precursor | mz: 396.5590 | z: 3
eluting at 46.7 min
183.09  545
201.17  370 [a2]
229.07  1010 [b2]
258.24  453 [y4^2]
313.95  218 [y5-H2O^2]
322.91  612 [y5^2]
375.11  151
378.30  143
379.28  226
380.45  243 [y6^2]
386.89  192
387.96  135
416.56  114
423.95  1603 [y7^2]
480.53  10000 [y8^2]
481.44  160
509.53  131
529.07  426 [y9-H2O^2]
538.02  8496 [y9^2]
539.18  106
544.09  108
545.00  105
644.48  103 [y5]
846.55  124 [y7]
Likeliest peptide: IDISDEVLRK - confident, 99%
PTMs: none | Molecular formula: C51H90N14O18 | Calculated monoisotopic mass: 1186.6558 Da | Bond coverage: 6 of 9 | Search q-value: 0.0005 | Neutral mass: 1186.655 Da | Order not shown by the fragments: V7-K10

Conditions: The sample is from Bacteroides thetaiotaomicron. Conditions of this sample: strain: 3731. For digestion, trypsin was used. Which instrument and fragmentation? LTQ Orbitrap Classic and CID. MS2 resolution: low (0.5 m/z tolerance).